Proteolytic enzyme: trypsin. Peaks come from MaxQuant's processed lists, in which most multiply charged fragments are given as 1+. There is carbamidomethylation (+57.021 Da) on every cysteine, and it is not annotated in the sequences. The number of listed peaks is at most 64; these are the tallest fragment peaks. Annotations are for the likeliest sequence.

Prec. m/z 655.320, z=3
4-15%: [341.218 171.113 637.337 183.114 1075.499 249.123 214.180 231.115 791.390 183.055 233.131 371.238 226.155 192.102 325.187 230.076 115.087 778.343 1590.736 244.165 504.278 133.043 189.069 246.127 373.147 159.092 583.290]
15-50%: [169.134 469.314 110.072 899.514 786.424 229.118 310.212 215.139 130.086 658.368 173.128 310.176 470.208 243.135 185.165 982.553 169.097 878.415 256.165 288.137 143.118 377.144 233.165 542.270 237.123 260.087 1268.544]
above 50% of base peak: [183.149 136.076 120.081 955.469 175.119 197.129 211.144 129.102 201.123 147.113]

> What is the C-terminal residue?
Lysine, i.e. K.

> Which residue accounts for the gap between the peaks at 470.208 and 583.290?
It works out to 113.082, which fits leucine or isoleucine (L/I) (residue mass 113.084).

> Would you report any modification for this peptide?
Yes, the following: oxidation on M10.

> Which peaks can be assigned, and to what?
147.11 y1
310.18 y2
470.21 y3
583.29 y4
791.39 y6
878.42 y7
1268.54 y10
778.34 y13++
197.13 b2
310.21 b3
129.10 y1-H2O
130.09 y1-NH3
1075.50 y9-CH4SO
1590.74 y14-CH4SO
169.13 a2
288.14 VGM internal
110.07 immonium H
133.04 immonium C(cam)
136.08 immonium Y

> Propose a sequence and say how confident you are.
VPIVGMVENM[Oxidation]SHAICYK
Est. probability: 95%

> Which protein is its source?
Iron-sulfur protein NUBPL (LOC118262440, A0A9R0EEY2, Spodoptera frugiperda), residues 223 to 239; the same sequence is also encoded elsewhere (other genes: 1).

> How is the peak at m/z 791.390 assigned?
The annotation at m/z 791.390 is y6, which stands for the last 6 residues (HAICYK), charge 1+.

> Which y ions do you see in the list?
y1, y2, y3, y4, y6, y7, y10 and y13.